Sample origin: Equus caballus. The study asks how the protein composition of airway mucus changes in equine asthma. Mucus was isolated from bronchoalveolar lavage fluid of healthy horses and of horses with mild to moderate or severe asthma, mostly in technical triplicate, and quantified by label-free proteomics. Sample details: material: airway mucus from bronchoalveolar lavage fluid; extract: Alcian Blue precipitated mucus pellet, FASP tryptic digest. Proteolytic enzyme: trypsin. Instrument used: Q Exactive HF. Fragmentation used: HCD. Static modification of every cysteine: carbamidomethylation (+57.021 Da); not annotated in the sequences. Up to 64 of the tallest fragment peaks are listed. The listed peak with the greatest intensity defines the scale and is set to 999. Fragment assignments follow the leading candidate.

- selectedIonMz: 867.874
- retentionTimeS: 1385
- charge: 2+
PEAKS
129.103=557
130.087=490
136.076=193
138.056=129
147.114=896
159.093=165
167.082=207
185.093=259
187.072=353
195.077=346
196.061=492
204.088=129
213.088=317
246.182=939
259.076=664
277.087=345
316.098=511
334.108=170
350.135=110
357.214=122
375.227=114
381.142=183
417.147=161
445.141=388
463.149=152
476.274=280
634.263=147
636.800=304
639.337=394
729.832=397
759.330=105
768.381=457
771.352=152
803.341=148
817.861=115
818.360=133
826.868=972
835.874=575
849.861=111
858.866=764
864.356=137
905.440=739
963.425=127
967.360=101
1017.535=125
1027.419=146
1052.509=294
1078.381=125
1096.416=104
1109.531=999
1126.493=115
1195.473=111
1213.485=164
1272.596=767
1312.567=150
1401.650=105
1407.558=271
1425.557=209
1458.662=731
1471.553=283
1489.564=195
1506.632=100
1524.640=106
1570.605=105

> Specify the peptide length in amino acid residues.
Peptide length = 14 residues.

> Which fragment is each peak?
147.11 is y1 +K | 246.18 is y2 +V | 375.23 is y3 +E | 476.27 is y4 +T | 639.34 is y5 +Y | 768.38 is y6 +E | 905.44 is y7 +H | 1052.51 is y8 +F | 1109.53 is y9 +G | 1272.60 is y10 +Y | 636.80 is y10^2 | 1401.65 is y11 +E | 1458.66 is y12 +G | 729.83 is y12^2 | 277.09 is b2 +EM[+15.9949] | 334.11 is b3 +G | 463.15 is b4 +E | 967.36 is b8 | 1096.42 is b9 +E | 1489.56 is b12 +YTE | 129.10 is y1-H2O | 130.09 is y1-NH3 | 357.21 is y3-H2O | 213.09 is b2-CH4SO | 259.08 is b2-H2O | 316.10 is b3-H2O | 445.14 is b4-H2O | 1195.47 is b10-CH4SO | 1425.56 is b12-CH4SO | 1471.55 is b12-H2O | 1524.64 is b13-CH4SO | 835.87 is precursor-CH4SO^2 | 858.87 is precursor-H2O^2 | 187.07 is internal-GE | 350.14 is internal-GEY | 136.08 is imm. Y

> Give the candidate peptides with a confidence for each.
- EM[+15.9949]GEYGFHEYTEVK [0.99]

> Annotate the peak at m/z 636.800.
The peak at m/z 636.800 is the ion y10^2, which here means the last 10 residues (YGFHEYTEVK), charge 2+.

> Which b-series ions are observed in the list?
b2, b3, b4, b8, b9 and b12.